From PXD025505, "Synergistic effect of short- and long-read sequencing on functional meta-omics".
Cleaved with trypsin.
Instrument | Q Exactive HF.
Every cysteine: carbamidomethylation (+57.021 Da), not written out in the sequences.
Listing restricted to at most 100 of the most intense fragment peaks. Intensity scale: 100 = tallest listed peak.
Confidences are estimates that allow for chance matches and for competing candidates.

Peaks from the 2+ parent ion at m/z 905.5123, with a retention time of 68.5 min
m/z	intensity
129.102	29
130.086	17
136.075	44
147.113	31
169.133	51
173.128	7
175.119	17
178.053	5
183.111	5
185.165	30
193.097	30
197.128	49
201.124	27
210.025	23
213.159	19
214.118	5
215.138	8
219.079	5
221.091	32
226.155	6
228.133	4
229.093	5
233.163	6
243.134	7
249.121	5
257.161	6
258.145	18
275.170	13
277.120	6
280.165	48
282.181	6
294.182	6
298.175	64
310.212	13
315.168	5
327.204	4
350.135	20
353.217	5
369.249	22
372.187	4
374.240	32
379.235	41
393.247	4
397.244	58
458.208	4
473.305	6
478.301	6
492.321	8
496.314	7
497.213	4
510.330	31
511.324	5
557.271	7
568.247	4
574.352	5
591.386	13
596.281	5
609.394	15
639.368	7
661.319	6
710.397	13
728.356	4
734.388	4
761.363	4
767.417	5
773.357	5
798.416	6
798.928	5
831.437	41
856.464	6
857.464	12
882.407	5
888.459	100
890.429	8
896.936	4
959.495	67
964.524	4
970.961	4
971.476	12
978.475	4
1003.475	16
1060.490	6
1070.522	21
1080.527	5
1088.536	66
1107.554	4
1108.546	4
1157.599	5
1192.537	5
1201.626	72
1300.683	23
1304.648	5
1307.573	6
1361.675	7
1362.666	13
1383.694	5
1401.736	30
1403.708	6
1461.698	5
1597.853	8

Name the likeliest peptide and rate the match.
VIPVTVIEAGPCTVVQK
Confidence: high

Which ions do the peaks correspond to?
y1-H2O+ 129.102
y1-NH3+ 130.086
y1+ 147.113
PV-CO internal 169.133
VT-CO internal 173.128
VT-H2O internal 183.111
a2+ 185.165
PV internal 197.128
VT internal 201.124
b2+ 213.159
IE-CO internal 215.138
VQ internal 228.133
IE internal 243.134
y2-H2O+ 257.161
y2-NH3+ 258.145
y2+ 275.170
PVT-H2O internal 280.165
PVT internal 298.175
b3+ 310.212
VVQ internal 327.204
y3+ 374.240
PVTV internal 397.244
PCTV internal 458.208
y4+ 473.305
b5-H2O+ 492.321
b5+ 510.330
PCTVV internal 557.271
y5+ 574.352
b6-H2O+ 591.386
b6+ 609.394
PVTVIE internal 639.368
y6+ 734.388
y7+ 831.437
y8+ 888.459
y9+ 959.495
y10-H2O+ 1070.522
y10+ 1088.536
y11+ 1201.626
y12+ 1300.683
y13+ 1401.736
y15+ 1597.853

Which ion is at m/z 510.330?
m/z: 510.330 | Ion: b5+ | Description: the first 5 residues (VIPVT), charge 1+

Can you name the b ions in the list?
b2, b3, b5 and b6.

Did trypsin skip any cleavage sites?
The peptide contains none.

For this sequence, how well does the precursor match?
Theory gives m/z 905.5108; the error is then +1.7 ppm.